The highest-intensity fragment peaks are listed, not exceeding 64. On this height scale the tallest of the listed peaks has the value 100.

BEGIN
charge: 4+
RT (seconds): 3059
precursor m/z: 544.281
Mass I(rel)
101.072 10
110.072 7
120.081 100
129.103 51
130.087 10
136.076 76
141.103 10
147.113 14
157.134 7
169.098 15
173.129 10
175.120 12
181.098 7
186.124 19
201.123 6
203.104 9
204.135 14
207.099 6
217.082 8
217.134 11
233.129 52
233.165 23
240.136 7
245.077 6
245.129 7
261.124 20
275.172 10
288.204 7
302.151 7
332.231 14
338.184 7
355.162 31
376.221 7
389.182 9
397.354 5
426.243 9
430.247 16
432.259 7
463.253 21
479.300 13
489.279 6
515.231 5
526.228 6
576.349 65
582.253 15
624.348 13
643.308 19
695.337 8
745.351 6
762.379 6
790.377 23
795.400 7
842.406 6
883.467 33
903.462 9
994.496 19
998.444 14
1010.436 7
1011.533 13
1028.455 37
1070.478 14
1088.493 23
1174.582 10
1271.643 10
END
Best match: DENKGVFIPYQGSYPFGKK, confident, 98%
Elemental formula: C102H148N24O29 | Monoisotopic mass: 2173.0844 Da | Intensity explained: 63% | Bond coverage: 11 of 18 | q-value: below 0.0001 | From protein: phosphoserine phosphatase (FUT82_00625, A0A0B7GUH7) | Observed mass: 2173.095 Da
Explained peaks:
* 101.072 = Imm-Q
* 120.081 = Imm-F
* 129.103 = y1-H2O+
* 130.087 = y1-NH3+
* 136.076 = Imm-Y
* 147.113 = y1+
* 186.124 = KG internal
* 217.082 = a2+
* 217.134 = PF-CO internal
* 233.129 = PY-CO internal
* 245.077 = b2+
* 245.129 = PF internal
* 261.124 = PY internal
* 302.151 = PFG internal
* 332.231 = y3+
* 389.182 = PYQ internal
* 430.247 = PFGK internal
* 432.259 = KGVF internal
* 479.300 = y4+
* 526.228 = b5-H2O+
* 576.349 = y5+
* 643.308 = b6+
* 762.379 = a7+
* 790.377 = b7+
* 883.467 = y8+
* 903.462 = b8+
* 994.496 = y9-NH3+
* 1011.533 = y9+
* 1174.582 = y10+
* 1271.643 = y11+

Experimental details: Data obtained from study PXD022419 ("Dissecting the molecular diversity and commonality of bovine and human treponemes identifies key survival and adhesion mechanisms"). Experimental condition: material: cell pellet. Enzymatic digestion was performed using trypsin. Instrument = Q Exactive.